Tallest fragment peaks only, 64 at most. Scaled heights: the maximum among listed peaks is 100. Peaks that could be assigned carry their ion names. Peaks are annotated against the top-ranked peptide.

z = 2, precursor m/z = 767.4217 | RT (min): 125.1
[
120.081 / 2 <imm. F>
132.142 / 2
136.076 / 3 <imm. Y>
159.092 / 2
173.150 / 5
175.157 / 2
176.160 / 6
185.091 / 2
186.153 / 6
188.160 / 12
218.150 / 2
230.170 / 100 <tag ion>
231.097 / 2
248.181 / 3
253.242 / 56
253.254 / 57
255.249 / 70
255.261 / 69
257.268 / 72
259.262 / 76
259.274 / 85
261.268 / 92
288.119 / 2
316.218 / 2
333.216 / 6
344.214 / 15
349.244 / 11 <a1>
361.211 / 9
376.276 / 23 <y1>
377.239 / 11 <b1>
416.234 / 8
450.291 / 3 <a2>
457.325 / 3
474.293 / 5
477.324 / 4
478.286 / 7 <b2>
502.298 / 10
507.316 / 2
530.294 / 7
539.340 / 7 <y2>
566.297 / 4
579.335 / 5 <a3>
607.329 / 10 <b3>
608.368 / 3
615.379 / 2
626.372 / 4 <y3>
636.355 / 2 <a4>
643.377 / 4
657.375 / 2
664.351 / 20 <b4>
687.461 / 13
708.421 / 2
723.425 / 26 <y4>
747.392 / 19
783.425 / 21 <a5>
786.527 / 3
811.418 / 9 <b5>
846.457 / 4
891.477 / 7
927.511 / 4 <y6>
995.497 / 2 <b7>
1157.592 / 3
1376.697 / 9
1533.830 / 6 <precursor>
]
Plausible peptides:
1) [TMT6plex]-FTEGFPSYK[TMT6plex] | highly likely
Chemical formula: C68[13C]8H110N12[15N]2O19; Calculated mass: 1532.8281 Da; Mass error: +0.5 ppm; Explained intensity: 26%; Bonds covered: 8 of 8; Protein: Translation initiation factor 3 N-terminal domain-containing protein (MGAL_10B092018, A0A8B6BY15); Position in protein: 159-167; Taxon: Mytilus galloprovincialis; Neutral mass: 1532.829 Da
Probably mixed in: [TMT6plex]-MLTGDVPLTK[TMT6plex], charge 2, m/z 766.96; its peaks: 474.293 (b2), 477.324 (y2), 687.461 (y4), 747.392 (b5), 786.527 (y5), 846.457 (b6)

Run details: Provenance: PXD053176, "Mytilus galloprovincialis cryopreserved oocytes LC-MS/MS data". The sample was sourced from Mytilus galloprovincialis. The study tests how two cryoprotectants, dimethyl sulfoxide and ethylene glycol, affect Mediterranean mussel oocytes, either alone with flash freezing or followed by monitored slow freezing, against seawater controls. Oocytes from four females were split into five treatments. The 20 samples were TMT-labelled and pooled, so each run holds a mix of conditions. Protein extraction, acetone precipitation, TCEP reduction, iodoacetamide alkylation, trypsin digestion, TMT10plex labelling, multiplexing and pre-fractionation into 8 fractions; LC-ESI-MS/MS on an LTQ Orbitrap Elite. Sample details: material: oocytes; multiplexed conditions: seawater control, DMSO 1.5 M, ethylene glycol 1.5 M, each cryoprotectant with flash freezing or monitored slow freezing; fraction: 6. enzyme=trypsin. The peptides were measured on LTQ Orbitrap Elite.